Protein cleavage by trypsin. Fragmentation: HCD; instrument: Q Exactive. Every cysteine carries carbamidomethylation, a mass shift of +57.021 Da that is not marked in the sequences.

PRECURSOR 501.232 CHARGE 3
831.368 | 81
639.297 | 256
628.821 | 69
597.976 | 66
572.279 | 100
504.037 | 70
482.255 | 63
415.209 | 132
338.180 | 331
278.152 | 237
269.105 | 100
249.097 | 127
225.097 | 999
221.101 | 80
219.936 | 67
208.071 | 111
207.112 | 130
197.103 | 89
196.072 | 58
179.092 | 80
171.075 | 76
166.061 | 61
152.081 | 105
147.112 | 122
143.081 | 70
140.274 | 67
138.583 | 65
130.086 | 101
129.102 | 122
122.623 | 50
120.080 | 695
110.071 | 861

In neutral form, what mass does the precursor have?
With 1.00728 as the proton mass, (m/z − 1.00728) × 3 = 1500.674 Da.

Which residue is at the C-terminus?
Lysine, K.

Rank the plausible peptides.
SHLSFSGDQQHMK, probability 99%

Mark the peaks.
y1 +K 147.112
y2 +M 278.152
y3 +H 415.209
y11 2+ 639.297
b2 +SH 225.097
b3 +L 338.180
b5 +SF 572.279
y1-H2O 129.102
y1-NH3 130.086
a2 197.103
int. HM 269.105
H immonium 110.071
F immonium 120.080

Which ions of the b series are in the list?
b2, b3 and b5.

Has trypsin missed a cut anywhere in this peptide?
Count: 0.